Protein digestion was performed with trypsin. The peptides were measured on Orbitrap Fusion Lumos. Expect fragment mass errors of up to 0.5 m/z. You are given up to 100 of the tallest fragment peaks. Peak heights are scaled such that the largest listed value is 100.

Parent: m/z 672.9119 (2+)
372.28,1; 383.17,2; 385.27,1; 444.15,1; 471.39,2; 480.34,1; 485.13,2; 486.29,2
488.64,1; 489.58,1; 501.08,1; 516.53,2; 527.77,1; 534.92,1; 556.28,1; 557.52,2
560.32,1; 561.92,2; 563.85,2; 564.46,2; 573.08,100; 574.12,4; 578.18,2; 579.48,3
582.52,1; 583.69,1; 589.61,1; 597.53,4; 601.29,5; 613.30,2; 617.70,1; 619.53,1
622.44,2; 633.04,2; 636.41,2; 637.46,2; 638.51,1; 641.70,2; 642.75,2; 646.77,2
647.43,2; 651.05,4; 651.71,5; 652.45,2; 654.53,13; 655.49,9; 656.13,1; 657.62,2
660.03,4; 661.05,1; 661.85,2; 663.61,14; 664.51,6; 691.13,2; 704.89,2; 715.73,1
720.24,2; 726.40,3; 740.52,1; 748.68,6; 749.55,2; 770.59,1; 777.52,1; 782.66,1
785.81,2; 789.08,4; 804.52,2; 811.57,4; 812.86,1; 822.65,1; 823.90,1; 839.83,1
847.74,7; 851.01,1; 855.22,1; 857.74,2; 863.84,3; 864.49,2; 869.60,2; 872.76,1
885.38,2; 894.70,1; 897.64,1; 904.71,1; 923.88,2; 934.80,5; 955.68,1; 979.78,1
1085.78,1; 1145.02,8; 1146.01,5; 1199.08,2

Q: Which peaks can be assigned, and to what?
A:
748.68  y6
847.74  y7
934.80  y8
1145.02  y10
573.08  y10^2
597.53  b6
579.48  b6-18
663.61  p-18^2
749.55  y6 iso1
1146.01  y10 iso1

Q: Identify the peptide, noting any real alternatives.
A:
  SLPLSVFIDLLK [0.99]

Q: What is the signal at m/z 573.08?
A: m/z 573.08 represents y10^2, namely the last 10 residues (PLSVFIDLLK), charge 2+.

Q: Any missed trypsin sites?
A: No missed sites.